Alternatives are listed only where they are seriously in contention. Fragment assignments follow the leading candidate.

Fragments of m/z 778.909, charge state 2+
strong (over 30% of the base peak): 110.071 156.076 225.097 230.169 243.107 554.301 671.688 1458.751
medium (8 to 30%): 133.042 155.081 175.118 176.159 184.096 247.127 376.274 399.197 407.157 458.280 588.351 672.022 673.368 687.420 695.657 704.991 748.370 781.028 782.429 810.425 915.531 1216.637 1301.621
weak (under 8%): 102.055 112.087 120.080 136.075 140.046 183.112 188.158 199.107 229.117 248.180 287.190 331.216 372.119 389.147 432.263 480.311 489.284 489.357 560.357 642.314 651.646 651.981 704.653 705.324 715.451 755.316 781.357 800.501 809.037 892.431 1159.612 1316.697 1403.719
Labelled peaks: 110.071 H immonium; 156.076 y1; 225.097 y2-H2O; 230.169 tag ion; 243.107 y2; 331.216 b1; 399.197 y4; 432.263 b2; 489.284 b3; 560.357 a4; 588.351 b4; 687.420 b5; 800.501 b6; 915.531 b7
Assignment: (tmt)-TTGVVLDAGDGVSH (very strong, 99%)
PTMs: a TMT 6/10/11-plex tag on the N-terminus
Chemical formula: C63[13C]4H110N17[15N]O24
Share of listed intensity explained: 42%
Cleavages seen: 10 of 13
Precursor neutral mass: 1555.803 Da
Residues the ladder does not order: A8-D10, G11-V12

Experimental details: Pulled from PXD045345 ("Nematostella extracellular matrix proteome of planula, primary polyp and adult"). Sample: Nematostella vectensis. Experimental condition: material: decellularized mesoglea (extracellular matrix). Peptides were generated by digestion with trypsin. Which instrument? Q Exactive.